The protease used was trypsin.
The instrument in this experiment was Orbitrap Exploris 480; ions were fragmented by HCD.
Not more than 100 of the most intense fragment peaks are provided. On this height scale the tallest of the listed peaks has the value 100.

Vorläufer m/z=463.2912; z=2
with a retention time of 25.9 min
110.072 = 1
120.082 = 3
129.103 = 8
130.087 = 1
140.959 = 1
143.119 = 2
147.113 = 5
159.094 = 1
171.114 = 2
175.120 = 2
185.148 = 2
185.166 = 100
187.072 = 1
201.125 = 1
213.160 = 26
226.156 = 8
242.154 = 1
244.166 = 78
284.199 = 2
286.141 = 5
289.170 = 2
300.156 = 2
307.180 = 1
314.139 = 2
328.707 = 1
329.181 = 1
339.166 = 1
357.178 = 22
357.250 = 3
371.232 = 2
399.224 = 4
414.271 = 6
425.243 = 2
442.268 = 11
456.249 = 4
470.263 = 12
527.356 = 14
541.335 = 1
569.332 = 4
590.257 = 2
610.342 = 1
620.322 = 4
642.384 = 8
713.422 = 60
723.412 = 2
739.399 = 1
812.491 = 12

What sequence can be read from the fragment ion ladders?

Since the precursor at m/z 463.2912 has charge 2+, its neutral mass is 924.568 Da.

y series, C-terminal end first, starting from the mass of water plus a proton (19.018):
y1 147.113: +128.095 = K
y2 244.166: +97.053 = P
y3 357.250: +113.084 = L/I
y4 414.271: +57.021 = G
y5 527.356: +113.085 = L/I
y6 642.384: +115.028 = D
y7 713.422: +71.038 = A
y8 812.491: +99.069 = V
Spacing between the final y ion and MH+: 113.08 = L/I

b-ion series, N-terminus onward, starting at 1.007 (a proton):
b2 213.160: +212.153 = a gap, perhaps L/I + V
b3 284.199: +71.039 = A
b4 399.224: +115.025 = D
b6 569.332: +170.108 = a gap, perhaps A + V, or G + L/I
Last b ion to MH+ minus water: 338.23 = a stretch of undetermined residues

The spectrum is assigned to LVADLGIPK, calculated mass 924.564 Da. Note that the steps do not separate L from I.

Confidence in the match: 99%
Peak labels:
129.103 → y1-18
130.087 → y1-17
143.119 → internal-VA-28
147.113 → y1
171.114 → internal-VA
185.166 → a2
187.072 → internal-AD
213.160 → b2
226.156 → y2-18
244.166 → y2
284.199 → b3
286.141 → internal-VAD
300.156 → internal-ADL
357.178 → internal-ADLG
357.250 → y3
371.232 → a4
399.224 → b4
414.271 → y4
527.356 → y5
541.335 → a6
569.332 → b6
642.384 → y6
713.422 → y7
812.491 → y8